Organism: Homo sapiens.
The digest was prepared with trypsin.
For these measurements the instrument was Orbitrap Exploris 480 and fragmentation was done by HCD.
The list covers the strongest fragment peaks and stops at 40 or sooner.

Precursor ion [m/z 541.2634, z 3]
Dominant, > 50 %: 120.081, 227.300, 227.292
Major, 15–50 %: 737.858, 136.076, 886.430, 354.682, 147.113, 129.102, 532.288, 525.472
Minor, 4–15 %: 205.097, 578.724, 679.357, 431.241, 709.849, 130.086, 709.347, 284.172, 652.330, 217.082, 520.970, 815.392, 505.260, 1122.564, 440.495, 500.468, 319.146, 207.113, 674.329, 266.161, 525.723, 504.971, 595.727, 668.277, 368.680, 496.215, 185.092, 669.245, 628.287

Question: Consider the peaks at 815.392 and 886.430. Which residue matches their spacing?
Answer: Between the peaks lies a gap of 71.038, matching alanine (A), for which the residue mass is 71.037.

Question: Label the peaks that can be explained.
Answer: 120.081 = F immonium; 129.102 = y1-H2O; 130.086 = y1-NH3; 136.076 = Y immonium; 147.113 = y1; 205.097 = b2; 319.146 = b6²⁺; 368.680 = b7²⁺; 505.260 = y5; 652.330 = y6; 709.347 = y13²⁺; 709.849 = y13²⁺ M+1; 737.858 = y14²⁺; 815.392 = y7; 886.430 = y8; 1122.564 = y10

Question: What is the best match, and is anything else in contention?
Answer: FGASHHVAYFEASAK
Chance of being right: 99%

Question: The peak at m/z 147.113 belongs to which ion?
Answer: mz=147.113; ion=y1; description=the last residue (K), charge 1+

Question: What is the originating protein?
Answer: Ras-related protein R-Ras (RRAS, P10301), residues 160 to 174.

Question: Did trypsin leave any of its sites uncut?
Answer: Missed cleavages: none.

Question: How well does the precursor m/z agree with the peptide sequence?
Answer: The error is -0.1 ppm, given a calculated m/z of 541.2634.